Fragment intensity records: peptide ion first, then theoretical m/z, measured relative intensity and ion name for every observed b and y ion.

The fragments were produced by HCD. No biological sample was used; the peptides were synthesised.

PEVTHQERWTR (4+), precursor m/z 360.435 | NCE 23
606.8152 = 3 y9^2
564.2776 = 2 b5
557.2811 = 51 y8^2
506.7572 = 28 y7^2
489.2436 = 1 b8^2
462.2459 = 4 y3
447.8935 = 52 y10^3
438.2278 = 100 y6^2
427.2187 = 8 b4
422.2072 = 1 b10^3
411.1931 = 1 b7^2
404.8793 = 39 y9^3
374.1985 = 20 y5^2
371.8564 = 21 y8^3
346.6718 = 3 b6^2
338.1739 = 19 y7^3
326.4982 = 6 b8^3
326.1711 = 6 b3
309.6772 = 6 y4^2
292.4876 = 1 y6^3
282.6425 = 13 b5^2
276.1666 = 3 y2
227.1026 = 11 b2
175.1190 = 5 y1

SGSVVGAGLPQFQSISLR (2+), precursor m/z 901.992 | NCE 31
1472.8220 = 10 y14
1373.7535 = 38 y13
1316.7321 = 10 y12
1245.6949 = 28 y11
1188.6736 = 8 y10
1075.5895 = 100 y9
978.5367 = 3 y8
850.4781 = 4 y7
728.3937 = 6 b9
703.4097 = 3 y6
615.3097 = 7 b8
575.3511 = 6 y5
558.2882 = 3 b7
538.2984 = 9 y9^2
430.2296 = 4 b5
375.2350 = 8 y3
331.1612 = 17 b4
288.2030 = 2 y2
232.0928 = 9 b3
175.1190 = 8 y1
145.0608 = 1 b2

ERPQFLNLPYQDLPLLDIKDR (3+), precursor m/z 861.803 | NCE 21
1614.8275 = 10 b13
1197.6837 = 14 y10
1027.0413 = 9 b17^2
998.5418 = 52 b8
969.5728 = 100 y8
885.4577 = 18 b7
856.4437 = 91 b14^2
807.9174 = 45 b13^2
793.4329 = 36 y13^2
751.3754 = 51 b12^2
693.8619 = 7 b11^2
663.3748 = 8 y11^2
646.3519 = 7 y5
541.8320 = 24 y9^2
531.3250 = 10 y4
499.7745 = 14 b8^2
485.2900 = 48 y8^2
443.2325 = 10 b7^2
418.2408 = 6 y3
286.1510 = 11 b2
175.1190 = 13 y1

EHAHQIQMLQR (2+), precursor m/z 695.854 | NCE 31
1216.5891 = 2 b10
1124.5994 = 71 y9
1088.5305 = 3 b9
1053.5623 = 89 y8
975.4465 = 5 b8
916.5033 = 100 y7
844.4060 = 5 b7
788.4447 = 75 y6
716.3475 = 7 b6
675.3607 = 47 y5
631.3328 = 30 y10^2
603.2634 = 13 b5
562.8033 = 27 y9^2
547.3021 = 17 y4
527.2847 = 49 y8^2
488.2269 = 3 b8^2
475.2048 = 15 b4
422.7067 = 2 b7^2
416.2616 = 11 y3
338.1459 = 59 b3
303.1775 = 11 y2
267.1088 = 79 b2
175.1190 = 26 y1

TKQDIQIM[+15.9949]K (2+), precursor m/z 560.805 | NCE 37
891.4604 = 33 y7
827.4622 = 71 b7
763.4019 = 24 y6
714.3781 = 13 b6
648.3749 = 19 y5
586.3195 = 11 b5
535.2908 = 18 y4
510.2813 = 11 y8^2
473.2354 = 12 b4
407.2323 = 36 y3
358.2085 = 25 b3
357.6927 = 4 b6^2
294.1482 = 70 y2
293.6634 = 1 b5^2
230.1499 = 100 b2
147.1128 = 21 y1

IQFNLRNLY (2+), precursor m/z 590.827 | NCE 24
1067.5632 = 6 y8
999.5734 = 7 b8
939.5047 = 100 y7
886.4894 = 8 b7
792.4363 = 16 y6
772.4464 = 4 b6
678.3933 = 6 y5
616.3453 = 3 b5
565.3093 = 8 y4
534.2853 = 14 y8^2
503.2613 = 3 b4
500.2903 = 34 b8^2
470.2560 = 2 y7^2
443.7483 = 14 b7^2
409.2082 = 1 y3
389.2183 = 6 b3
386.7269 = 1 b6^2
295.1652 = 3 y2
242.1499 = 51 b2
182.0812 = 7 y1

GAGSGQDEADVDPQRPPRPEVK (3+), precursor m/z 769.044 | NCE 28
1203.6957 = 2 y10
1102.4283 = 7 b12
1089.0327 = 18 y20^2
1060.5220 = 6 y19^2
1030.4750 = 4 b20^2
1017.0060 = 44 y18^2
988.4952 = 20 y17^2
924.4659 = 66 y16^2
866.9525 = 29 y15^2
822.4832 = 3 y7
802.4312 = 37 y14^2
773.3060 = 2 b9
766.9126 = 19 y13^2
709.3992 = 18 y12^2
702.2689 = 2 b8
659.8649 = 8 y11^2
602.3515 = 100 y10^2
573.2263 = 5 b7
472.2766 = 1 y4
458.1994 = 3 b6
411.7452 = 1 y7^2
330.1408 = 6 b5
273.1194 = 12 b4
246.1812 = 4 y2
186.0873 = 9 b3
147.1128 = 3 y1
129.0659 = 10 b2

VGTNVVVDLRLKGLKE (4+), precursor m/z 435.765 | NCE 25
1071.6521 = 1 y9
956.6251 = 1 y8
741.9537 = 8 y13^2
687.4399 = 1 y6
684.9323 = 8 y12^2
635.3981 = 38 y11^2
585.8639 = 100 y10^2
574.3559 = 1 y5
570.3246 = 3 b6
547.6613 = 6 y15^3
536.3297 = 28 y9^2
531.6664 = 1 b15^3
528.6542 = 3 y14^3
494.9716 = 2 y13^3
478.8162 = 31 y8^2
471.2562 = 27 b5
456.9573 = 1 y12^3
446.2609 = 3 y4
423.9345 = 5 y11^3
422.2742 = 1 y7^2
390.9117 = 6 y10^3
389.2395 = 1 y3
372.1878 = 16 b4
357.8889 = 1 y9^3
319.5466 = 5 y8^3
276.1554 = 4 y2
258.1448 = 1 b3
223.6341 = 1 y4^2
157.0972 = 3 b2
148.0604 = 1 y1

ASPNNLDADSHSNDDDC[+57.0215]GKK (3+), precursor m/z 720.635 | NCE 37
1448.5707 = 16 y13
1377.5336 = 17 y12
1262.5066 = 28 y11
1038.4156 = 90 y9
952.8874 = 42 y17^2
951.3836 = 47 y8
895.8660 = 30 y16^2
838.8445 = 29 y15^2
837.3407 = 25 y7
782.3024 = 83 y14^2
724.7889 = 47 y13^2
722.3138 = 48 y6
631.7570 = 55 y11^2
607.2868 = 43 y5
588.2409 = 34 y10^2
492.2599 = 100 y4
332.2292 = 22 y3
275.2078 = 12 y2
159.0764 = 33 b2
147.1128 = 31 y1